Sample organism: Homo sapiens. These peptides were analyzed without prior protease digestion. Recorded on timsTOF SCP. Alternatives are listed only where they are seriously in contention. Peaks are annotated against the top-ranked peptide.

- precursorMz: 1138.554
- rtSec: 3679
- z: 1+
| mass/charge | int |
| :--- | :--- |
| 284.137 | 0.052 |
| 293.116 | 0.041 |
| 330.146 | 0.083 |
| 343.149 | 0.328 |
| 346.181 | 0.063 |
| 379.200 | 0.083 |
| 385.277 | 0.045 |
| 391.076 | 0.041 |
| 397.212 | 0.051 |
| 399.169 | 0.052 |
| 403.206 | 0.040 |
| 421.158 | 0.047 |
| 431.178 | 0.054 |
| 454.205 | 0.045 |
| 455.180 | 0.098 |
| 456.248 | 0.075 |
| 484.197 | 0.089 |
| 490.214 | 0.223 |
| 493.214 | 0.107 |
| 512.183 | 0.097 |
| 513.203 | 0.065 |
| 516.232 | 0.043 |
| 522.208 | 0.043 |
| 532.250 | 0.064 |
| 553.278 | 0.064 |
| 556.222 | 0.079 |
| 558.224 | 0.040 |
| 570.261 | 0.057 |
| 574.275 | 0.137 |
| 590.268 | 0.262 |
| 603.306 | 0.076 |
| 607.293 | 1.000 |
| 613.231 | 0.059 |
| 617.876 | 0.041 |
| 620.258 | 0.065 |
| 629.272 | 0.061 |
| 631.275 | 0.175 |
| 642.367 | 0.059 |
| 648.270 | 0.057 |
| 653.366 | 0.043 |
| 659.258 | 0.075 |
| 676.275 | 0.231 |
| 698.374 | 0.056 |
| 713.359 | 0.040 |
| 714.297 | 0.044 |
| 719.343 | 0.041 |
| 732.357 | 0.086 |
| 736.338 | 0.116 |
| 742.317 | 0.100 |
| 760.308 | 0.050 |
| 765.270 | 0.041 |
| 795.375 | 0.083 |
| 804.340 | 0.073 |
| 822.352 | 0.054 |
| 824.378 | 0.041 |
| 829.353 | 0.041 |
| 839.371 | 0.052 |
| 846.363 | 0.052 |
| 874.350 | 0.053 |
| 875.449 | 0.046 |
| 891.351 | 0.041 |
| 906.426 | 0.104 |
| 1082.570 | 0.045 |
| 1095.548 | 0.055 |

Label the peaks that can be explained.
- y3, 379.200
- y5, 607.293
- y6, 736.338
- y8, 906.426
- b3, 346.181
- b4, 403.206
- b5, 532.250
- b6, 629.272
- b7, 760.308
- b8, 874.350
- y5-NH3, 590.268
- b7-H2O, 742.317
- internal PMN, 343.149
- internal IGEP, 397.212
- internal PMNF, 490.214

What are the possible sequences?
TMIGEPMNFV [good]

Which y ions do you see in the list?
y3, y5, y6 and y8.

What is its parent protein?
CDC42 small effector protein 1 (CDC42SE1, Q9NRR8), residues 28 to 37.